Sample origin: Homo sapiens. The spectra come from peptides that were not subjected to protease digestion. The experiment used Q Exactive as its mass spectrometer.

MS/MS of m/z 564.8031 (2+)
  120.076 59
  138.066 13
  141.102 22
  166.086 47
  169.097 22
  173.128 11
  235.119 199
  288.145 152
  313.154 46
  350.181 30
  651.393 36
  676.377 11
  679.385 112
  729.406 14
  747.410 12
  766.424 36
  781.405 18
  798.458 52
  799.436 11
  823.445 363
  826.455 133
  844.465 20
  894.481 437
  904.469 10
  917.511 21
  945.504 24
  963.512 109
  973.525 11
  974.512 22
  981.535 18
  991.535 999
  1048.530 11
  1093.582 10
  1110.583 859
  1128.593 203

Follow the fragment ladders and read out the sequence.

Given a precursor m/z of 564.8031 and a charge of 2+, the neutral mass equals 1127.592 Da.

Start at 19.018 (water plus a proton) and follow the y series from the C-terminus:
y1 166.086: +147.068 = F
y2 313.154: +147.068 = F
y ion 766.424: +453.270 = a gap (residues unknown)
y ion 823.445: +57.021 = G
y ion 894.481: +71.036 = A
y ion 991.535: +97.054 = P
MH+ minus the last y ion: 137.06 = H

b series from the N-terminal end, starting value H+ (1.007):
b2 235.119: +234.112 = perhaps A + Y, or F + S, or H + P (order unknown)
b ion 963.512: +728.393 = a gap (residues unknown)
Step from the last b ion to MH+ less water: 147.08 = F

What the steps support is HPAG<gap 453.270>FF; they leave the rest open.

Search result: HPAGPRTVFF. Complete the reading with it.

The gap of 453.270 is PRTV, calculated 453.270.
Its calculated mass is 1127.588 Da, and the precursor gives 1127.592.

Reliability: 99%
Peak labels:
166.086 → y1
313.154 → y2
766.424 → y6
823.445 → y7
894.481 → y8
991.535 → y9
235.119 → b2
963.512 → b9
973.525 → y9-H2O
974.512 → y9-NH3
288.145 → b3-H2O
945.504 → b9-H2O
1128.593 → precursor
141.102 → internal-PA-CO
169.097 → internal-PA